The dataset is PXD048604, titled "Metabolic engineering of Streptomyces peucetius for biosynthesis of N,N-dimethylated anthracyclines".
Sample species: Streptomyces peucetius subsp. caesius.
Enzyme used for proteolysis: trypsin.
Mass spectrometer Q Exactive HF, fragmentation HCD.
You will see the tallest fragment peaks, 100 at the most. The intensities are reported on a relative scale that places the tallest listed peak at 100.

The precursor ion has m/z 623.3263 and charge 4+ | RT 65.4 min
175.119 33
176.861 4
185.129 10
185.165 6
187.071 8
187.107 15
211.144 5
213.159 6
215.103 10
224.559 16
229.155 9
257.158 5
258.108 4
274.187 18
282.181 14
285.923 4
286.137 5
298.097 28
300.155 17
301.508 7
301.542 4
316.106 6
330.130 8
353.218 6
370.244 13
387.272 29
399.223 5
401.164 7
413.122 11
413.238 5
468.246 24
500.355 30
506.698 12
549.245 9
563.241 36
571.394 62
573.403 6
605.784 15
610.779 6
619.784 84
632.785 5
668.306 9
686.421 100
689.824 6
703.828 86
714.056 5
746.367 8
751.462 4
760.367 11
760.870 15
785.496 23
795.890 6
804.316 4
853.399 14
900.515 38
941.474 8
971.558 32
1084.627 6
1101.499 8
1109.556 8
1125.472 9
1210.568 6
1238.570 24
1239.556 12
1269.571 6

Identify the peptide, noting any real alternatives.
HC(cam)N(deam)GADRAELIPAIADVDAILVR, 95%

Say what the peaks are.
175.12 -> y1 +R, 274.19 -> y2 +V, 387.27 -> y3 +L, 500.36 -> y4 +I, 571.39 -> y5 +A, 686.42 -> y6 +D, 785.50 -> y7 +V, 900.52 -> y8 +D, 971.56 -> y9 +A, 1084.63 -> y10 +I, 298.10 -> b2 +HC(cam), 413.12 -> b3 +N(deam), 506.70 -> b9(2+), 1125.47 -> b10 +L, 563.24 -> b10(2+), 1238.57 -> b11 +I, 619.78 -> b11(2+), 668.31 -> b12(2+) +P, 703.83 -> b13(2+) +A, 760.37 -> b14(2+) +I, 795.89 -> b15(2+) +A, 853.40 -> b16(2+) +D, 257.16 -> y2-NH3, 370.24 -> y3-NH3, 610.78 -> b11-H2O(2+), 1210.57 -> a11, 185.13 -> int. AI, 185.17 -> int. LV-CO, 187.07 -> int. AD, 187.11 -> int. DV-CO, 211.14 -> int. IP, 213.16 -> int. LV, 215.10 -> int. DV, 282.18 -> int. IPA, 286.14 -> int. ADV, 300.16 -> int. IAD, 330.13 -> int. DVD, 353.22 -> int. PAIA, 399.22 -> int. IADV, 401.16 -> int. ADVD, 413.24 -> int. DAIL, 468.25 -> int. PAIAD, 760.87 -> b14(2+) isotope

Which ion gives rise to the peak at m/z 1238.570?
At m/z 1238.570 the ion is b11, which denotes the first 11 residues (HCNGADRAELI), charge 1+.